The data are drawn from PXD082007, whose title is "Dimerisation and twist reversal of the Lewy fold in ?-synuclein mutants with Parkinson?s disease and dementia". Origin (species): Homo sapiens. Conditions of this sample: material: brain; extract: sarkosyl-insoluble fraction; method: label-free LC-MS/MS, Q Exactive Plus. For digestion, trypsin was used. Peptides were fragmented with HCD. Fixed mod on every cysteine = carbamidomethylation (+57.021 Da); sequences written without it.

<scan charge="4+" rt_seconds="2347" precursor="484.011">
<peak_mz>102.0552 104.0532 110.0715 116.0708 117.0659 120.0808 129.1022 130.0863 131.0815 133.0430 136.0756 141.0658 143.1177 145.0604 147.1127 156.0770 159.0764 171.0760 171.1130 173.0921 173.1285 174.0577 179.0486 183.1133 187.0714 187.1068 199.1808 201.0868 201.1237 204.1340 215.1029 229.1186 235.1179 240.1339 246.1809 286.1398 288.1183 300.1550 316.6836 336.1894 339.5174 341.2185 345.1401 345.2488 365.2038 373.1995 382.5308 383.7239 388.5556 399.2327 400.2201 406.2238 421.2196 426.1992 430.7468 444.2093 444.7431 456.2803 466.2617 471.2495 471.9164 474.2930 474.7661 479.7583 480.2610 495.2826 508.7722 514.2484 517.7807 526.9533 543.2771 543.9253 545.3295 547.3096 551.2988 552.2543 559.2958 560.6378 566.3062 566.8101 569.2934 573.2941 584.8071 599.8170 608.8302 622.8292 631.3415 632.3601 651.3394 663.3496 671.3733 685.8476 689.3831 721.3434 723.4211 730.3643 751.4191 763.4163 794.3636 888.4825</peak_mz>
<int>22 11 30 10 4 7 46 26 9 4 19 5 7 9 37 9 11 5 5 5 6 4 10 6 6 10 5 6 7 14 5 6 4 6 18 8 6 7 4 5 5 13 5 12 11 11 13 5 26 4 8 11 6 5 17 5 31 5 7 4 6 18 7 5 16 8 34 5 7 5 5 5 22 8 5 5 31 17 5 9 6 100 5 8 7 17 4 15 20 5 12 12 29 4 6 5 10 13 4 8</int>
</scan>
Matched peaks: 102.0552: imm E, 110.0715: imm H, 117.0659: a_2, 129.1022: y_1-H2O, 130.0863: y_1-NH3, 131.0815: internal-SA-CO, 141.0658: internal-SA-H2O, 143.1177: internal-GI-CO, 145.0604: b_2, 147.1127: y_1, 159.0764: internal-SA, 171.1130: internal-GI, 173.0921: internal-AE-CO, 173.1285: y_3^2, 183.1133: internal-TV-H2O, 187.0714: internal-GE, 201.0868: internal-AE, 201.1237: internal-TV, 229.1186: internal-EV, 240.1339: b_3-H2O, 246.1809: y_2, 286.1398: internal-GEV, 288.1183: internal-SAE, 300.1550: internal-AEV, 316.6836: y_6^2, 336.1894: y_7-H2O^2, 339.5174: b_10^3, 345.1401: internal-GSAE, 345.2488: y_3, 382.5308: b_11^3, 444.7431: b_8^2, 456.2803: y_4-H2O, 474.2930: y_4, 479.7583: precursor-NH3^4, 480.2610: b_9^2, 508.7722: b_10^2, 545.3295: y_5, 551.2988: b_5, 559.2958: y_16^3, 573.2941: b_11^2, 622.8292: b_12^2, 632.3601: y_6, 651.3394: b_13^2, 671.3733: y_7-H2O, 685.8476: b_14-H2O^2, 689.3831: y_7, 723.4211: a_7, 751.4191: b_7, 888.4825: b_8
Call: SGIHRTVHAGEVGSAEVVK (prob. 99%)
Chemical formula: C82H137N27O27 | Theoretical neutral mass: 1932.0177 Da | Cleavages seen: 15 of 18 | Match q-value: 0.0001 | From protein: Adenosine deaminase (ADA, P00813) | Measured neutral mass: 1932.015 Da | Order taken from the database: S1-G2, H4-R5, T6-V7